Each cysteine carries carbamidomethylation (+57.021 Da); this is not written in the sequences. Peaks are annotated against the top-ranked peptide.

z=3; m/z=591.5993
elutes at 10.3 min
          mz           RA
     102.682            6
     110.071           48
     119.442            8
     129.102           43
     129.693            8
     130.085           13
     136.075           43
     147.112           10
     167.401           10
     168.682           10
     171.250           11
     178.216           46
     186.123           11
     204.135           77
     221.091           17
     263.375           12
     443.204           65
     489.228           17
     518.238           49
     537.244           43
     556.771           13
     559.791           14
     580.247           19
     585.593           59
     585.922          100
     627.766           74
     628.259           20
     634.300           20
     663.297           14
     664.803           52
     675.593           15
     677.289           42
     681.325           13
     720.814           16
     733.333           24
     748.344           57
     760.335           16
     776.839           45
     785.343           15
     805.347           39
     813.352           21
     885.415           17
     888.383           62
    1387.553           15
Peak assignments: 147.112: y1, 204.135: y2, 634.300: y6, 748.344: y7, 885.415: y8, 443.204: y8++, 556.771: y10++, 664.803: y12++, 733.333: y13++, 489.228: y13+++, 776.839: y14++, 518.238: y14+++, 805.347: y15++, 537.244: y15+++, 221.091: b2, 760.335: b7, 888.383: b8, 627.766: b11++, 677.289: b12++, 720.814: b13++, 785.343: b14++, 129.102: y1-H2O, 130.085: y1-NH3, 186.123: y2-H2O, 585.593: parent-H2O+++, 585.922: parent-NH3+++, 110.071: immonium H, 136.075: immonium Y, 628.259: b11++ 13C
Likeliest peptide: YGSHSEVQHNDVSEGK - 99%
Mods: none
Theoretical neutral mass: 1771.7762 Da
Mass error: -0.0 ppm
Share of listed intensity explained: 83%
Neutral mass: 1771.776 Da
Residues whose order the peaks leave open: S5-E6

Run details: Recorded for this sample: run type: standard; material: synthetic tryptic peptide pool. The mass spectrometer used was Orbitrap Fusion ETD, with HCD as the fragmentation method. Sample: chemically synthesised peptides.